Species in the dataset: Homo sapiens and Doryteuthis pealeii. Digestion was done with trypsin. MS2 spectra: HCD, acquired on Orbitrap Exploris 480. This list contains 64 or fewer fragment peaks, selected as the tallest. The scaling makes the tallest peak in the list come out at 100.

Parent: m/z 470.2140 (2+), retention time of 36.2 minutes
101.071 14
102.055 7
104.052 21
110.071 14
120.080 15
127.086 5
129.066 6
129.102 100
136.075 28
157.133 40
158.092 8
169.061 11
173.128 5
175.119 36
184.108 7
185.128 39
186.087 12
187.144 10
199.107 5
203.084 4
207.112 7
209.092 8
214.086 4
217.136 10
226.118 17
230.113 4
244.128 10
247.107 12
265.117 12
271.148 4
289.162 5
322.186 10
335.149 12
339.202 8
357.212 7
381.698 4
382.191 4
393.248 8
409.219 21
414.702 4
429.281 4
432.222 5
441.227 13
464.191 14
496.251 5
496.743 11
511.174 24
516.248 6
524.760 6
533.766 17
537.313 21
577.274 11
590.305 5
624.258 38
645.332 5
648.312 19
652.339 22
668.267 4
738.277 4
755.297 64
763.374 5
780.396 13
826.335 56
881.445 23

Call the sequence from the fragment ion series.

Precursor record: m/z 470.2140 | charge 2+ | neutral mass 938.413 Da.

The y ladder begins at 19.018 (water plus a proton) and is read from the C-terminus:
y1 175.119: +156.101 = R
y2 289.162: +114.043 = N
y3 511.174: +222.012 = C(+119.00)
y4 624.258: +113.084 = L/I
y5 755.297: +131.039 = M
y6 826.335: +71.038 = A
The gap from the last y ion to the whole peptide (MH+) is 113.09, which corresponds to L/I

This spectrum was matched to IAMLC(cys)NR, which has a computed mass of 938.414 Da. The ladders do not distinguish L from I.

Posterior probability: 0.90
Assignments:
imm. M	104.052
a2	157.133
y1-NH3	158.092
y1	175.119
b2	185.128
y2	289.162
y3	511.174
y4	624.258
y5-NH3	738.277
y5	755.297
y6	826.335